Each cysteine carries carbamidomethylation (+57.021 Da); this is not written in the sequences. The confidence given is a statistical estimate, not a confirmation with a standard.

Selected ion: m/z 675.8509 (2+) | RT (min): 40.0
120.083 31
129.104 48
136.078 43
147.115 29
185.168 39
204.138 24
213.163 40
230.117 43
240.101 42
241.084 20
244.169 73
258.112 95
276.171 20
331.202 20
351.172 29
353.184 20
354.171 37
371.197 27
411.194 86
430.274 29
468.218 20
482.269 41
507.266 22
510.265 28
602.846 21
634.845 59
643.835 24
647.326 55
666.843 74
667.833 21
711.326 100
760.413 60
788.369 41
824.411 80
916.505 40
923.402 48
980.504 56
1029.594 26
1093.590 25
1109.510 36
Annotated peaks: 147.115 = y1, 204.138 = y2, 351.172 = y3, 507.266 = y5, 711.326 = y7, 824.411 = y8, 980.504 = y10, 1093.590 = y11, 258.112 = b2, 371.197 = b3, 129.104 = y1-H2O, 647.326 = y7-CH4SO, 760.413 = y8-CH4SO, 916.505 = y10-CH4SO, 1029.594 = y11-CH4SO, 240.101 = b2-H2O, 241.084 = b2-NH3, 353.184 = b3-H2O, 354.171 = b3-NH3, 411.194 = b4-NH3, 510.265 = b5-NH3, 230.117 = a2, 666.843 = precursor-H2O(2+), 185.168 = int(VI-CO), 213.163 = int(VI)
Candidate sequences:
- QEIGVIGM(ox)GVM(ox)GK	almost certain
Molecular formula: C56H99N15O19S2 | Monoisotopic mass: 1349.6683 Da | Precursor error: +14.0 ppm
Likely co-fragmented peptide: ERLDYMDVSPK [z=2] - 244.169 = y2, 331.202 = y3, 430.274 = y4, 923.402 = b7, 1109.510 = b9

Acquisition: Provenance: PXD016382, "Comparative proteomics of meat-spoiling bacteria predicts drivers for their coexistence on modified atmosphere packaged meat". The proteins had been digested by trypsin. Fragment spectra were generated by HCD and measured on Q Exactive HF-X.